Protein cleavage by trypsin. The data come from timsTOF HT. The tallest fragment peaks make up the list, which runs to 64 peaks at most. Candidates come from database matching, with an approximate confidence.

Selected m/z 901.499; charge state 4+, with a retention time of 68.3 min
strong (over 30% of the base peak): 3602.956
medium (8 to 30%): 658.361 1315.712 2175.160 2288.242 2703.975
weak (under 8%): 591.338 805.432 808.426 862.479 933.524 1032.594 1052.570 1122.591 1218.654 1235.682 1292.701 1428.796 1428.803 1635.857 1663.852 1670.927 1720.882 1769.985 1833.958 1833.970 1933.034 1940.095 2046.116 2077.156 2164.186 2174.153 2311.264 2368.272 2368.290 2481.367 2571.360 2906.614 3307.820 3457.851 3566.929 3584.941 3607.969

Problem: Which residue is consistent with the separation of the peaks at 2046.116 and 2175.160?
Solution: The two peaks differ by 129.044; this matches glutamate (E), residue mass 129.043.

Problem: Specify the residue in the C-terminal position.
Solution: It is lysine (K).

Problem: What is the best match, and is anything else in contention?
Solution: ASHSGQKLELALGFSHGIVLELPGEVKVDTLTEK (confidence 0.99)

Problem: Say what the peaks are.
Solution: y5 591.338, y7 805.432, y8 933.524, y9 1032.594, y11 1218.654, y12 1315.712, y12++ 658.361, y13 1428.796, y15 1670.927, y16 1769.985, y18 1940.095, y19 2077.156, y20 2164.186, y21 2311.264, y22 2368.272, y23 2481.367, y31 3307.820, b11 1122.591, b12 1235.682, b13 1292.701, b16 1663.852, b17 1720.882, b18 1833.958, b19 1933.034, b20 2046.116, b21 2175.160, b22 2288.242, b25 2571.360, a16 1635.857, parent 3602.956

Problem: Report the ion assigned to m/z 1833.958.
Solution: The peak at m/z 1833.958 is b18: the first 18 residues (ASHSGQKLELALGFSHGI), charge 1+.

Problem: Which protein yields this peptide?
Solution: Large ribosomal subunit protein uL6 (rplF, A0A3M7TEP5), residues 96 to 129.

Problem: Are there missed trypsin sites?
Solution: Missed cleavages: 2; C-terminal to K7 and K27.

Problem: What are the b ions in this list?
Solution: b11, b12, b13, b16, b17, b18, b19, b20, b21, b22 and b25.